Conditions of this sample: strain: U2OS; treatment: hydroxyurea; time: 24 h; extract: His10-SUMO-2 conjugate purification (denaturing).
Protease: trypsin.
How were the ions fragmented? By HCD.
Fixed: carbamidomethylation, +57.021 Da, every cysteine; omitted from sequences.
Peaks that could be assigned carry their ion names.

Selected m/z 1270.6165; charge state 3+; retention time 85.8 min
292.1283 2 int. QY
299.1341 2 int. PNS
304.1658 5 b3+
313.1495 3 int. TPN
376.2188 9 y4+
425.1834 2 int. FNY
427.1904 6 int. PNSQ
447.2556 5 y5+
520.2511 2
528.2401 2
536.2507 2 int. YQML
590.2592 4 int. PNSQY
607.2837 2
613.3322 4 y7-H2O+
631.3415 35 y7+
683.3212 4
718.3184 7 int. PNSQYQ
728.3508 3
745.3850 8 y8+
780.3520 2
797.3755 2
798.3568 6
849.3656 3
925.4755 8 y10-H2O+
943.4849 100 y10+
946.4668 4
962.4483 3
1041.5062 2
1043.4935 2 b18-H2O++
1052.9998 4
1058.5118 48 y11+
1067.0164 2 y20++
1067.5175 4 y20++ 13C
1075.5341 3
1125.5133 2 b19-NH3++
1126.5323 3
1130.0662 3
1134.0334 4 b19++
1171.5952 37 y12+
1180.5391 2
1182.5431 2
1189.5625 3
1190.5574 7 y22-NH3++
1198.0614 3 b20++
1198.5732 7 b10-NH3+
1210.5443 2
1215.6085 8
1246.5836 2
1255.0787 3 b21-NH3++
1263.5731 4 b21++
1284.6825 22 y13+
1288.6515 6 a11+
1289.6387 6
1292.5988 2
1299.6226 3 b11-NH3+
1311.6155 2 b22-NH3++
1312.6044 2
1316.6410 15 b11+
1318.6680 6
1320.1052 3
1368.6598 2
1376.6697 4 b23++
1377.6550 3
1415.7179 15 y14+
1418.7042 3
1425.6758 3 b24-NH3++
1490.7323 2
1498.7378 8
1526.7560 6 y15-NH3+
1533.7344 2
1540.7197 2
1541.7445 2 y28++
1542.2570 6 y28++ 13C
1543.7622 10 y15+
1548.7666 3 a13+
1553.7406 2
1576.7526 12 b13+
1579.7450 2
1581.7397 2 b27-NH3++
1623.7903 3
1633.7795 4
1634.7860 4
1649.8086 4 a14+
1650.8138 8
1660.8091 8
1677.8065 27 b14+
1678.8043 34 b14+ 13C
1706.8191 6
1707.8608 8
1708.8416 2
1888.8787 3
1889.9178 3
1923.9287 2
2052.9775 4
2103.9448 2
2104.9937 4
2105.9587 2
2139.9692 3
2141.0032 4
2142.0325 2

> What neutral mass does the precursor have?
3808.828 Da. Working: subtract the proton mass 1.00728 from the m/z, then multiply by 3.

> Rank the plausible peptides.
1. FGVFNYSPFRTPYTPNSQYQMLLDPTNPSAGTAK 99%

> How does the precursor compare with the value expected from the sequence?
By calculation the m/z is 1270.6138, which means an error of +2.1 ppm.

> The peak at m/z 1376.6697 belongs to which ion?
m/z 1376.6697 is b23++: the first 23 residues (FGVFNYSPFRTPYTPNSQYQMLL), charge 2+.